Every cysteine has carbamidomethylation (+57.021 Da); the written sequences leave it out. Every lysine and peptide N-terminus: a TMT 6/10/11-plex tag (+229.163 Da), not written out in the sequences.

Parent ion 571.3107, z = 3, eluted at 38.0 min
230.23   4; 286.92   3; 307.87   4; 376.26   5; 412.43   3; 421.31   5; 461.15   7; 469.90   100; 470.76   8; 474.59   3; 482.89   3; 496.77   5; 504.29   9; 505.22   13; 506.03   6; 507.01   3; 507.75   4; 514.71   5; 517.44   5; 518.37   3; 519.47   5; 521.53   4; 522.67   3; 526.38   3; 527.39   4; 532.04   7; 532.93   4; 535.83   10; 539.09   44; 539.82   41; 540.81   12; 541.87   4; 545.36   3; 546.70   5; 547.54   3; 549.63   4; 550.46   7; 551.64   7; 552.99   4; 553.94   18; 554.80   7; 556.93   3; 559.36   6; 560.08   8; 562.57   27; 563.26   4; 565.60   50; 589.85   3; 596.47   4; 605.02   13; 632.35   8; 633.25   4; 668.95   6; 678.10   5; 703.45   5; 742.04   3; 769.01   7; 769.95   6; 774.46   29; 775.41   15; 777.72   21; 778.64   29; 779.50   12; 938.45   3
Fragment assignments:
376.26: y1
469.90: b7²⁺
504.29: y2
505.22: b8²⁺
565.60: parent-H2O³⁺
605.02: b10²⁺
632.35: y3
633.25: y3 isotope
703.45: y4
774.46: y5
775.41: y5 isotope
938.45: b7
Putative peptide: GREHGGDAAQQK
Est. probability: 99%
Mods: only the fixed ones; Chemical formula: C65[13C]8H120N22[15N]2O23; Error: -3.8 ppm; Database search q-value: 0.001; From protein: 3'-5' exoribonuclease 1 (Eri1, Q5FVR4); Location: 6-17; Organism: Rattus norvegicus

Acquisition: The sample material stems from Rattus norvegicus. Sample conditions: strain: Han Wistar (RjHan:WI); time: 12 weeks on diet; diet: CDAA and CSAA animals mixed in one TMT plex. Digested with trypsin. MS instrument: Orbitrap Fusion Lumos | fragmentation: CID. Low-resolution MS/MS; allow 0.5 m/z on fragment masses.